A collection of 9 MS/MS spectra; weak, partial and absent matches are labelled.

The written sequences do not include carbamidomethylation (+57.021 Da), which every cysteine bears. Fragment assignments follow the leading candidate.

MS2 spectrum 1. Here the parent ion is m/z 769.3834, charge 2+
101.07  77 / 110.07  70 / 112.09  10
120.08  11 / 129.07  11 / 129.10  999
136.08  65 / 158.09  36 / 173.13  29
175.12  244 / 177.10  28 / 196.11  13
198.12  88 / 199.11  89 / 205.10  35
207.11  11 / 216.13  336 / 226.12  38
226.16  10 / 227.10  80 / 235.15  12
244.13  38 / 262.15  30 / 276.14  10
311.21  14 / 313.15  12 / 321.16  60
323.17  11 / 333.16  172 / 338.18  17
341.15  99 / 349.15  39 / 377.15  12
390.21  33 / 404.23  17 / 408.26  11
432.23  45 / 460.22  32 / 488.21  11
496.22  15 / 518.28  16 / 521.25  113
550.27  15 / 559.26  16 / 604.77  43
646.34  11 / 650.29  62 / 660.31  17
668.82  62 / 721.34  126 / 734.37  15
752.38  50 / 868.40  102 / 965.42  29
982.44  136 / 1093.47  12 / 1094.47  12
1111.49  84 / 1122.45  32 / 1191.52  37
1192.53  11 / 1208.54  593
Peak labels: 175.12 y1 +R; 262.15 y2 +S; 390.21 y3 +Q; 521.25 y4 +M; 650.29 y5 +E; 721.34 y6 +A; 868.40 y7 +F; 982.44 y8 +N; 1111.49 y9 +E; 1208.54 y10 +P; 604.77 y10(2+); 668.82 y11(2+) +K; 158.09 y1-NH3; 965.42 y8-NH3; 1093.47 y9-H2O; 1094.47 y9-NH3; 1191.52 y10-NH3; 660.31 y11-NH3(2+); 311.21 b3-H2O; 408.26 b4-H2O; 173.13 a2; 198.12 internal SK-H2O; 199.11 internal PE-CO; 216.13 internal SK; 226.16 internal KP; 227.10 internal PE; 333.16 internal NFA; 341.15 internal PEN; 488.21 internal PENF; 559.26 internal PENFA; 101.07 Q immonium; 112.09 R-NH3 immonium; 120.08 F immonium
Peptide matches:
  LSKPENFAEMQSR isolated at M+1, 0.99
Modifications: none; Elemental formula: C65H105N19O22S; Monoisotopic mass: 1535.7402 Da; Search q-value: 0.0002; Measured neutral mass: 1536.752 Da (M+1 peak); Residues whose order the peaks leave open: L1-S2

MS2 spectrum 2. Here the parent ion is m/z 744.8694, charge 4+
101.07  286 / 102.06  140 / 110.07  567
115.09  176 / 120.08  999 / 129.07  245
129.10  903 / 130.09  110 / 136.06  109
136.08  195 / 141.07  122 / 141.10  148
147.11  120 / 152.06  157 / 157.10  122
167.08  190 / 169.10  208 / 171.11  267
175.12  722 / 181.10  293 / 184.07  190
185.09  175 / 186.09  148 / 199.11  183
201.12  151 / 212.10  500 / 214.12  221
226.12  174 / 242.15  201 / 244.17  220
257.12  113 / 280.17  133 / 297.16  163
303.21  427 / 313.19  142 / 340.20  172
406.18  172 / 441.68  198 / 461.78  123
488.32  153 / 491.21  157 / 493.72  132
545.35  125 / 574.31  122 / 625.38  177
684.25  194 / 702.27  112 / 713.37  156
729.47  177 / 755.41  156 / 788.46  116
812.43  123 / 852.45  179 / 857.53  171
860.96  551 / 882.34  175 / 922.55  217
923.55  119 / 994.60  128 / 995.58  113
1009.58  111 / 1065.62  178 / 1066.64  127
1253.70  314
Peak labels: 175.12 y1 +R; 303.21 y2 +K; 545.35 y4 +IE; 729.47 y6 +AI; 857.53 y7 +Q; 994.60 y8 +H; 1065.62 y9 +A; 755.41 y14(2+); 812.43 y15(2+) +N; 860.96 y16(2+) +P; 574.31 y16(3+); 186.09 b2 +NA; 702.27 b6; 852.45 y16-NH3(2+); 406.18 b4-H3PO4; 684.25 b6-H2O; 882.34 b8-H2O; 441.68 b8-H2O(2+); 491.21 b9-H2O(2+); 257.12 internal AGQ; 313.19 internal QAI; 101.07 Q immonium; 102.06 E immonium; 110.07 H immonium
Peptide matches:
  NAHT[+79.9663]PTPTVAGQPNSNGSVAHQAIIEKR isolated at M+1, 0.85
Modifications: phosphorylation on T4; Elemental formula: C122H200N41O44P; Monoisotopic mass: 2974.4410 Da; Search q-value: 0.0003; Measured neutral mass: 2975.448 Da (M+1 peak); Residues whose order the peaks leave open: N1-A2, H3-T6, P7-Q12, S15-V19, A23-I24, I25-E26

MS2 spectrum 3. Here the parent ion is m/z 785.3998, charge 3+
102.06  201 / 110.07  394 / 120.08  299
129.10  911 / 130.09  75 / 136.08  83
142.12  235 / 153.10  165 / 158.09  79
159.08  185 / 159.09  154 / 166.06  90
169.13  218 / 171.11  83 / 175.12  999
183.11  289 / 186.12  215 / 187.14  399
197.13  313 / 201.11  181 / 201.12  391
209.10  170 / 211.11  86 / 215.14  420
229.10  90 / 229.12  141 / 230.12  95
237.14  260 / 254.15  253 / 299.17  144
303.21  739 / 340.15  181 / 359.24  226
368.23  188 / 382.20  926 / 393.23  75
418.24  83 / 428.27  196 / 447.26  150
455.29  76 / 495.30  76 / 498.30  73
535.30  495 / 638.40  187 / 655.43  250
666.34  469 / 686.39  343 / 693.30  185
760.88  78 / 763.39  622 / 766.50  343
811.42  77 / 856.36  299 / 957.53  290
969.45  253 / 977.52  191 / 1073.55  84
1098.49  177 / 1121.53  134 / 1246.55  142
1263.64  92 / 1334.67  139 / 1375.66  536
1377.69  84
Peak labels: 175.12 y1 +R; 303.21 y2 +K; 418.24 y3 +D; 693.30 y5 +CD; 856.36 y6 +Y; 969.45 y7 +L; 1098.49 y8 +E; 159.08 b2 +GT; 428.27 b4 +LR; 638.40 b6 +PL; 766.50 b7 +K; 158.09 y1-NH3; 254.15 b3-H2O; 102.06 E immonium; 120.08 F immonium; 136.08 Y immonium
Peptide matches:
  GTLRPLKPSSAFELYCDDKR isolated at M+1, 0.99
Modifications: only the fixed ones; Elemental formula: C103H165N29O32S; Monoisotopic mass: 2352.1896 Da; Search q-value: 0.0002; Measured neutral mass: 2353.178 Da (M+1 peak); Residues whose order the peaks leave open: G1-T2, L3-R4, P5-L6, P8-F12, C16-D17

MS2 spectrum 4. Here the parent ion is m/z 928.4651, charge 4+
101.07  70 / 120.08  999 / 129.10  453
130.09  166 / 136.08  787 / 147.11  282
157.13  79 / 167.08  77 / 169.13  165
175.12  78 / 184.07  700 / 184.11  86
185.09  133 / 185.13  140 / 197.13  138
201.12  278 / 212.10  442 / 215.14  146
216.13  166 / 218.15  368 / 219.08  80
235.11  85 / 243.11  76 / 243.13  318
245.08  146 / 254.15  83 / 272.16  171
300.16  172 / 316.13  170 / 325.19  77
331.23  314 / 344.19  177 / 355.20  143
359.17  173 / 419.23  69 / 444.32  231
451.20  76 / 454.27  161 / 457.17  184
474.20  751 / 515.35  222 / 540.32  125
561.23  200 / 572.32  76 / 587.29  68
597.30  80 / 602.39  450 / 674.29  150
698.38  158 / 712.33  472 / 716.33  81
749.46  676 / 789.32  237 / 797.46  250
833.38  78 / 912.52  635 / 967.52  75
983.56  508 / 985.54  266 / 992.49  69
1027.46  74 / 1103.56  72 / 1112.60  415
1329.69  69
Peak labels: 147.11 y1 +K; 218.15 y2 +A; 331.23 y3 +L; 444.32 y4 +L; 515.35 y5 +A; 602.39 y6 +S; 749.46 y7 +F; 912.52 y8 +Y; 983.56 y9 +A; 1112.60 y10 +E; 325.19 b3 +QPV; 129.10 y1-H2O; 130.09 y1-NH3; 201.12 y2-NH3; 101.07 a1; 157.13 internal AL-CO; 167.08 internal PS-H2O; 169.13 internal PV-CO; 184.11 internal PN-CO; 185.09 internal PS; 185.13 internal AL; 197.13 internal PV; 212.10 internal PN; 215.14 internal IE-CO; 219.08 internal MS; 235.11 internal AY; 243.11 internal NQ; 243.13 internal IE; 254.15 internal SAL-H2O; 272.16 internal SAL; 316.13 internal PMS; 355.20 internal PVSA; 359.17 internal PNF; 419.23 internal FSAL; 454.27 internal PVSAV; 474.20 internal PNFD; 587.29 internal PNFDI; 716.33 internal PNFDIE; 120.08 F immonium; 136.08 Y immonium
Peptide matches:
  QPVSAVSTPSGQTVNQDPMSPNFDIEAYFSALLAK isolated at M+1, 0.70
  QPVSAVSTPSGQTVNQDPMSPN[+0.9840]FDIEAYFSALLAK, 0.05
  QPVSAVSTPSGQTVN[+0.9840]QDPMSPNFDIEAYFSALLAK, 0.05
Either deamidation, or the instrument picked a heavier isotope.
Measured neutral mass: 3709.831 Da (M+1 peak)

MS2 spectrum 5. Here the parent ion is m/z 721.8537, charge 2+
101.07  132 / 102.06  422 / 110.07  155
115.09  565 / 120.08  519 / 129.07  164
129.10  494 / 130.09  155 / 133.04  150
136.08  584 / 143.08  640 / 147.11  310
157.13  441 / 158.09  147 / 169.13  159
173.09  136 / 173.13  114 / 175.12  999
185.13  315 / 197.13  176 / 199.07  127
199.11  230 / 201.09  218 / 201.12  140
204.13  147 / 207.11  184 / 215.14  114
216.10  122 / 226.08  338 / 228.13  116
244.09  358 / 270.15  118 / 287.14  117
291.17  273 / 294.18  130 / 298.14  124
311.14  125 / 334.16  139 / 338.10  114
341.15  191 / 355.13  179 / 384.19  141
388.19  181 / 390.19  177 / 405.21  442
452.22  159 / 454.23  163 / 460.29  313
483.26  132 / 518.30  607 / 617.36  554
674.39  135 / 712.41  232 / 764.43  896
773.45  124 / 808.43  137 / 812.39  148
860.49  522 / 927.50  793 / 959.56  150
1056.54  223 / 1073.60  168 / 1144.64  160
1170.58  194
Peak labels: 175.12 y1 +R; 405.21 y3 +TE; 518.30 y4 +I; 617.36 y5 +V; 764.43 y6 +F; 927.50 y7 +Y; 1056.54 y8 +E; 1170.58 y9 +N; 143.08 b2 +AA; 158.09 y1-NH3; 287.14 y2-NH3; 388.19 y3-NH3; 115.09 a2; 173.09 internal AE-CO; 197.13 internal IT-H2O; 201.09 internal AE; 215.14 internal IT; 216.10 internal EN-CO; 226.08 internal EN-H2O; 244.09 internal EN; 311.14 internal YF; 102.06 E immonium; 120.08 F immonium; 136.08 Y immonium
Peptide matches:
  AAENEYFVITER isolated at M+1, 0.99
Modifications: none; Elemental formula: C64H96N16O22; Monoisotopic mass: 1440.6885 Da; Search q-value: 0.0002; Measured neutral mass: 1441.693 Da (M+1 peak); Residues whose order the peaks leave open: T10-E11

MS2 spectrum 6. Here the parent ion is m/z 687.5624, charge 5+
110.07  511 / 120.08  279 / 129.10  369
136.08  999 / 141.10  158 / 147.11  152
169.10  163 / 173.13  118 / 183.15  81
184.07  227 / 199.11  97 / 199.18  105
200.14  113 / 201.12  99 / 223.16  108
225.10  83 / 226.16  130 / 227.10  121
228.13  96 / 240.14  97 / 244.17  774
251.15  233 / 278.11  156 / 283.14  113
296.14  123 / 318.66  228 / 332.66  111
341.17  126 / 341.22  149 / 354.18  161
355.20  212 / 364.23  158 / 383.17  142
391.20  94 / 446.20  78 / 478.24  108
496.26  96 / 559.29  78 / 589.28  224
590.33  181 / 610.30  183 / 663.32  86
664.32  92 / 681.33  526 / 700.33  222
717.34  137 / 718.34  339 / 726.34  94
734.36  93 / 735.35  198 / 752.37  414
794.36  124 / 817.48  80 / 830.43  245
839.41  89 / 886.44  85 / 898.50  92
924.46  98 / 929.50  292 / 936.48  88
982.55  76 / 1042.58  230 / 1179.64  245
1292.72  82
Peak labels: 147.11 y1 +K; 244.17 y2 +P; 589.28 y5 +SEE; 717.34 y6 +Q; 830.43 y7 +L; 929.50 y8 +V; 1042.58 y9 +L; 1179.64 y10 +H; 590.33 y10(2+); 1292.72 y11 +I; 898.50 y15(2+); 982.55 y17(2+) +PA; 296.14 b3 +ASH; 383.17 b4 +S; 496.26 b5 +L; 610.30 b6 +N; 681.33 b7 +A; 341.17 b7(2+); 752.37 b8 +A; 735.35 b14(2+); 129.10 y1-H2O; 226.16 y2-H2O; 355.20 y3-H2O; 478.24 b5-H2O; 663.32 b7-H2O; 332.66 b7-NH3(2+); 734.36 b8-H2O; 726.34 b14-H2O(2+); 141.10 internal AP-CO; 169.10 internal AP; 173.13 internal SL-CO; 199.11 internal TP; 200.14 internal LN-CO; 201.12 internal SL; 223.16 internal IH-CO; 225.10 internal SH; 227.10 internal PE; 228.13 internal LN; 240.14 internal AAP; 251.15 internal IH; 278.11 internal YN; 341.22 internal NLL; 354.18 internal NAAP; 364.23 internal LIH; 391.20 internal KDF; 446.20 internal PAYN; 559.29 internal PAYNL; 718.34 internal PEKDFT; 110.07 H immonium; 120.08 F immonium; 136.08 Y immonium
Peptide matches:
  ASHSLNAAPEKDFTPAYNLLIHLVLQSEEPK isolated at M+1, 0.99
Modifications: none; Elemental formula: C155H242N40O48; Monoisotopic mass: 3431.7725 Da; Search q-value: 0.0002; Measured neutral mass: 3432.776 Da (M+1 peak); Residues whose order the peaks leave open: A1-H3, P9-T14, P15-A16, Y17-L20, S27-E29

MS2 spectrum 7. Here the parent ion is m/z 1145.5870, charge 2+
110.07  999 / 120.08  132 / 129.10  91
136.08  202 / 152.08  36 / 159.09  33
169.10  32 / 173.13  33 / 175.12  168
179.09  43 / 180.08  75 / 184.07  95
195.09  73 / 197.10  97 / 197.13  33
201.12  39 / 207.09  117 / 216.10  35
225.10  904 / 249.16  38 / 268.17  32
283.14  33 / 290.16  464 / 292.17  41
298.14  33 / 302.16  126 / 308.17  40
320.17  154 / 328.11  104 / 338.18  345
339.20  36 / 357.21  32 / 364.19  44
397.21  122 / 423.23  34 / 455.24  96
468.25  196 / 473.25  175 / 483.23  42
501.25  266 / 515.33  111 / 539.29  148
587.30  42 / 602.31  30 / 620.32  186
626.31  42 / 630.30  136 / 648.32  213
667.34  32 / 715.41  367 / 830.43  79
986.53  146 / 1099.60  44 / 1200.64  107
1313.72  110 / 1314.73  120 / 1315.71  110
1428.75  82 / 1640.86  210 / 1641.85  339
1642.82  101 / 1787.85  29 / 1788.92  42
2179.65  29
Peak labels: 175.12 y1 +R; 515.33 y4 +NLI; 715.41 y6 +AE; 830.43 y7 +D; 986.53 y9 +GV; 1099.60 y10 +L; 1200.64 y11 +T; 1313.72 y12 +I; 1428.75 y13 +D; 1640.86 y15 +PD; 225.10 b2 +HS; 338.18 b3 +L; 501.25 b4 +Y; 648.32 b5 +F; 207.09 b2-H2O; 320.17 b3-H2O; 483.23 b4-H2O; 630.30 b5-H2O; 197.10 a2; 473.25 a4; 620.32 a5; 173.13 internal SL-CO; 201.12 internal SL; 328.11 internal PDD; 364.19 internal SLY; 110.07 H immonium; 120.08 F immonium; 136.08 Y immonium; 1314.73 y12 M+1
Peptide matches:
  HSLYFPDDITLGVDAENLIR isolated at M+2, 0.99
Modifications: none; Elemental formula: C103H158N26O33; Monoisotopic mass: 2287.1485 Da; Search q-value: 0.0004; Measured neutral mass: 2289.159 Da (M+2 peak); Residues whose order the peaks leave open: H1-S2, P6-D7, G12-V13, A15-E16, N17-I19

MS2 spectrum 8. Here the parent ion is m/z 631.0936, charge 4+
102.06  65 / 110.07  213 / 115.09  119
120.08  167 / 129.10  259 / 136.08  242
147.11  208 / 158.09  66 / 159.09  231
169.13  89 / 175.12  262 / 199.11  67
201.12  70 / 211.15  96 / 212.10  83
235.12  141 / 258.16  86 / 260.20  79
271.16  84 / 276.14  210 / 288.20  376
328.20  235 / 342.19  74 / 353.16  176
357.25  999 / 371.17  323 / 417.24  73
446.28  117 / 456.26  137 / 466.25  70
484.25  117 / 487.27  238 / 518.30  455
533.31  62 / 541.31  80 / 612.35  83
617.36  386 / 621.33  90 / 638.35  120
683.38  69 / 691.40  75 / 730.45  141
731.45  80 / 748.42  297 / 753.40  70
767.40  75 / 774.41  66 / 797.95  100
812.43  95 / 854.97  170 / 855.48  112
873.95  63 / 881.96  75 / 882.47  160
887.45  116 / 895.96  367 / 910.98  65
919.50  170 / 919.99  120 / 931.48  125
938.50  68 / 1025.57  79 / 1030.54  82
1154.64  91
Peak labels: 175.12 y1 +R; 288.20 y2 +I; 417.24 y3 +E; 518.30 y4 +T; 617.36 y5 +V; 730.45 y6 +I; 1154.64 y10; 691.40 y12(2+) +AR; 748.42 y13(2+) +N; 797.95 y14(2+) +V; 854.97 y15(2+) +N; 919.50 y16(2+) +E; 487.27 b4; 683.38 b6 +PV; 342.19 b6(2+); 812.43 b7 +E; 895.96 b16(2+); 158.09 y1-NH3; 910.98 y16-NH3(2+); 199.11 b2-NH3; 774.41 b14-NH3(2+); 887.45 b16-NH3(2+); 102.06 E immonium
Peptide matches:
  SKRDPVENVNARPTPEIVTEIR isolated at M+1, 0.99
Modifications: none; Elemental formula: C107H182N34O36; Monoisotopic mass: 2519.3456 Da; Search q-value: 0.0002; Measured neutral mass: 2520.345 Da (M+1 peak); Residues whose order the peaks leave open: S1-D4, P5-V6, A11-R12, P13-E16

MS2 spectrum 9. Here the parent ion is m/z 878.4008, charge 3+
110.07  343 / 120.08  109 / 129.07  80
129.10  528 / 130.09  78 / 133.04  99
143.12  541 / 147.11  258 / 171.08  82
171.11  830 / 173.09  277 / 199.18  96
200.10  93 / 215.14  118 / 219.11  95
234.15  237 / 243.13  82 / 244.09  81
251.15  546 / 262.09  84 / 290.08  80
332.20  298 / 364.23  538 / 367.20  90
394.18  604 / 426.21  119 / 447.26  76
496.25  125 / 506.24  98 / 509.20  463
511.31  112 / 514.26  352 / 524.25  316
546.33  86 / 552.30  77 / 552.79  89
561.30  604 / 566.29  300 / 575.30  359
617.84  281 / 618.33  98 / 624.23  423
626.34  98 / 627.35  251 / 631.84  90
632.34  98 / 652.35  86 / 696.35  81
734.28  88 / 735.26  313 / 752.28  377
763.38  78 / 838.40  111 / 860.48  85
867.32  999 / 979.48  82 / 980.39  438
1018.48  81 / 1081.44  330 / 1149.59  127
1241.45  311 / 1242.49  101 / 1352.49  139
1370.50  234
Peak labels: 147.11 y1 +K; 234.15 y2 +S; 394.18 y3 +C; 509.20 y4 +D; 624.23 y5 +D; 752.28 y6 +Q; 867.32 y7 +D; 980.39 y8 +I; 1081.44 y9 +T; 1241.45 y10 +C; 1370.50 y11 +E; 171.11 b2 +VA; 524.25 b5 +ESH; 652.35 b6 +K; 838.40 b8 +EG; 1149.59 b11 +PTL; 575.30 b11(2+); 631.84 b12(2+) +I; 129.10 y1-H2O; 130.09 y1-NH3; 734.28 y6-H2O; 735.26 y6-NH3; 1352.49 y11-H2O; 506.24 b5-H2O; 763.38 b7-H2O; 1018.48 b10-H2O; 566.29 b11-H2O(2+); 143.12 a2; 496.25 a5; 215.14 internal TL; 243.13 internal IE; 244.09 internal DQ; 262.09 internal CT; 290.08 internal EC; 110.07 H immonium; 133.04 C(cam) immonium; 632.34 b12(2+) M+1
Peptide matches:
  VAESHKEGPTLIECTIDQDDCSK isolated at M+1, 0.99
Modifications: only the fixed ones; Elemental formula: C107H174N30O43S2; Monoisotopic mass: 2631.1792 Da; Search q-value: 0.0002; Measured neutral mass: 2632.181 Da (M+1 peak); Residues whose order the peaks leave open: V1-A2, E3-H5, E7-G8, P9-L11

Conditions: Source species: Neurospora crassa. Peptides were produced with trypsin as the protease. MS used: Q Exactive.